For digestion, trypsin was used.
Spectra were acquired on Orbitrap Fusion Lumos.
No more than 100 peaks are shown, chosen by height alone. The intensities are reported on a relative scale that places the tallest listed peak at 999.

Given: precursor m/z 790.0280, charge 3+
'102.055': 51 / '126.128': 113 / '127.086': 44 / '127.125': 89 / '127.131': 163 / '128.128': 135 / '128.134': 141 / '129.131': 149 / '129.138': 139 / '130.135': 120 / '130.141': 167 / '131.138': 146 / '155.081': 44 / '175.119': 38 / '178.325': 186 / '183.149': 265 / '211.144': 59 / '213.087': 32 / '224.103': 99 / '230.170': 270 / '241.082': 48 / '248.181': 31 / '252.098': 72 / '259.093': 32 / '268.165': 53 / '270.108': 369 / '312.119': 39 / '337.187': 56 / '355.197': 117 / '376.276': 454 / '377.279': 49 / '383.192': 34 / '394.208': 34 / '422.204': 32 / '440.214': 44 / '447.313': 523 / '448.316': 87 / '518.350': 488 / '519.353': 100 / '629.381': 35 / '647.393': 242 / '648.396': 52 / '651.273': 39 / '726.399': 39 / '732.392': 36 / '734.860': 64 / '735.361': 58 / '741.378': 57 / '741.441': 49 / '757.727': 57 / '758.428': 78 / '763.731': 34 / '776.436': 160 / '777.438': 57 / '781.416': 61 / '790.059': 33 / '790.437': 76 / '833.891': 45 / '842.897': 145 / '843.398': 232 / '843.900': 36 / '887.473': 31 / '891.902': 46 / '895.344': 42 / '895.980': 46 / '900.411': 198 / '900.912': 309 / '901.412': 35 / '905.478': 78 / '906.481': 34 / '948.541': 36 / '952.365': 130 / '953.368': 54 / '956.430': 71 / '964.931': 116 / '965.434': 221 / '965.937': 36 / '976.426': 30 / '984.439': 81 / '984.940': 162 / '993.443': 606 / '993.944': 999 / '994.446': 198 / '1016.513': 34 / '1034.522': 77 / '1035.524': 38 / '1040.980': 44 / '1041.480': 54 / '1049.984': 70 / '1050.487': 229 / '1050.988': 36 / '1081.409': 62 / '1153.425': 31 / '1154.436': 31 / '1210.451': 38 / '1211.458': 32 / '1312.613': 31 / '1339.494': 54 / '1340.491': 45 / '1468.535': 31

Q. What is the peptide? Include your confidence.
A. DGPLGEDSERYDEEEEAAK[+229.1629]
Estimated confidence: confident

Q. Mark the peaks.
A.
m/z 376.276: y1
m/z 447.313: y2
m/z 518.350: y3
m/z 647.393: y4
m/z 776.436: y5
m/z 905.478: y6
m/z 1034.522: y7
m/z 1312.613: y9
m/z 734.860: y10 2+
m/z 842.897: y12 2+
m/z 900.411: y13 2+
m/z 964.931: y14 2+
m/z 993.443: y15 2+
m/z 1049.984: y16 2+
m/z 270.108: b3
m/z 383.192: b4
m/z 440.214: b5
m/z 629.381: y4-H2O
m/z 758.428: y5-H2O
m/z 887.473: y6-H2O
m/z 1016.513: y7-H2O
m/z 833.891: y12-H2O 2+
m/z 891.902: y13-NH3 2+
m/z 984.439: y15-H2O 2+
m/z 1040.980: y16-H2O 2+
m/z 252.098: b3-H2O
m/z 422.204: b5-H2O
m/z 355.197: a4
m/z 127.086: int. GP-CO
m/z 155.081: int. GP
m/z 183.149: int. PL-CO
m/z 211.144: int. PL
m/z 241.082: int. EE-H2O
m/z 259.093: int. EE
m/z 268.165: int. GPL
m/z 102.055: imm. E
m/z 230.170: intact tag
m/z 126.128: tag reporter
m/z 127.125: tag reporter
m/z 127.131: tag reporter
m/z 128.128: tag reporter
m/z 128.134: tag reporter
m/z 129.131: tag reporter
m/z 129.138: tag reporter
m/z 130.135: tag reporter
m/z 130.141: tag reporter
m/z 131.138: tag reporter
m/z 377.279: y1 iso1
m/z 448.316: y2 iso1
m/z 519.353: y3 iso1
m/z 648.396: y4 iso1
m/z 735.361: y10 2+ iso1
m/z 777.438: y5 iso1
m/z 843.398: y12 2+ iso1
m/z 843.900: y12 2+ iso2
m/z 900.912: y13 2+ iso1
m/z 901.412: y13 2+ iso2
m/z 906.481: y6 iso1
m/z 965.434: y14 2+ iso1
m/z 965.937: y14 2+ iso2
m/z 984.940: y15-H2O 2+ iso1
m/z 993.944: y15 2+ iso1
m/z 994.446: y15 2+ iso2
m/z 1035.524: y7 iso1
m/z 1041.480: y16-H2O 2+ iso1

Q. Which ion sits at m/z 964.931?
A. Ion y14 2+ is the peak at m/z 964.931: the last 14 residues (EDSERYDEEEEAAK), charge 2+.

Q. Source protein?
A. Glycogen [starch] synthase, muscle (Gys1, Q9Z1E4), residues 665 to 683.